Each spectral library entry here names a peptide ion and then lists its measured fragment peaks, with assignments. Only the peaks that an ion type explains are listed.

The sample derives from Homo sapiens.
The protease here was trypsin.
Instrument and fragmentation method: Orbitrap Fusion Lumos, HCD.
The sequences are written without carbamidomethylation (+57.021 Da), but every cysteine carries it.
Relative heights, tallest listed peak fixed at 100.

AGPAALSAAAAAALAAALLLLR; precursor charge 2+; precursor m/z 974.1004
175.118 (56) "y1"
226.117 (33) "b3"
288.200 (16) "y2"
297.153 (26) "b4"
340.195 (18) "a5"
353.219 (17) "int PAAL"
368.191 (49) "b5"
453.278 (15) "a6"
481.277 (39) "b6"
568.297 (23) "b7"
692.369 (23) "b9-H2O"
710.377 (30) "b9"
781.408 (35) "b10"
852.460 (19) "b11"
923.480 (24) "b12"
953.657 (27) "y9"
1024.682 (57) "y10"
1095.715 (69) "y11"
1166.771 (87) "y12"
1237.794 (66) "y13"
1308.832 (100) "y14"
1379.867 (58) "y15"
1466.896 (91) "y16"
1579.992 (31) "y17"
Estimated probability: 90%

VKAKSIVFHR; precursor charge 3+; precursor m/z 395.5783
120.081 (30) "immonium F"
158.092 (15) "y1-NH3"
175.119 (100) "y1"
228.171 (10) "b2"
312.177 (29) "y2"
443.766 (8) "y7++"
459.245 (80) "y3"
479.284 (12) "y8++"
543.335 (30) "y9++"
558.312 (42) "y4"
671.400 (15) "y5"
758.432 (57) "y6"
886.520 (8) "y7"
Estimated probability: 99%